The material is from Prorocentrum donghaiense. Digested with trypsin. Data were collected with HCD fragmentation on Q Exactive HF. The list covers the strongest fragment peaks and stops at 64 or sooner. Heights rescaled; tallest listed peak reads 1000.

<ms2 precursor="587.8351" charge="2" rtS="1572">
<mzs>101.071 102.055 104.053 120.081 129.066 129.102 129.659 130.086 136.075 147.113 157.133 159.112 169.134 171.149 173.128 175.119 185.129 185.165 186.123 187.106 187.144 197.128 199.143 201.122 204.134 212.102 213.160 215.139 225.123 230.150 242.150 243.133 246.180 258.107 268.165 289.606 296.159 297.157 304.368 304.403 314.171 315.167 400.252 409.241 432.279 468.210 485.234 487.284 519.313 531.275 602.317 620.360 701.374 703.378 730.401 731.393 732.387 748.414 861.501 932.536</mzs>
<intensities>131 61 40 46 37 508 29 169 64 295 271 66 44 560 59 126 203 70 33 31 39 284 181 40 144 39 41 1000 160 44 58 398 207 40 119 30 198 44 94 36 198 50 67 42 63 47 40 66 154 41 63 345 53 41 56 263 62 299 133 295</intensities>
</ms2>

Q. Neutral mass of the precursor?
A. Neutral mass: 1173.656 Da; formula: (m/z − 1.00728) × 2.

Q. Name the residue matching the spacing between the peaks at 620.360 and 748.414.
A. The residue matching the gap of 128.054 is glutamine (Q), residue mass 128.059.

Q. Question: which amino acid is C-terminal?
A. K, that is, lysine.

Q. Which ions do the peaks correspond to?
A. 147.11: y1 +K, 246.18: y2 +V, 432.28: y4 +SV, 519.31: y5 +S, 620.36: y6 +T, 748.41: y7 +Q, 861.50: y8 +L, 932.54: y9 +A, 243.13: b2 +EL, 314.17: b3 +A, 129.10: y1-H2O, 130.09: y1-NH3, 730.40: y7-H2O, 731.39: y7-NH3, 225.12: b2-H2O, 296.16: b3-H2O, 409.24: b4-H2O, 102.06: a1, 215.14: a2, 157.13: LA-CO internal, 159.11: SV-CO internal, 171.15: VV-CO internal, 185.13: LA internal, 187.11: SV internal, 199.14: VV internal, 242.15: LQ internal, 101.07: imm. Q

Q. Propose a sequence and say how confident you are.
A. ELALQTSSVVK (prob. 99%)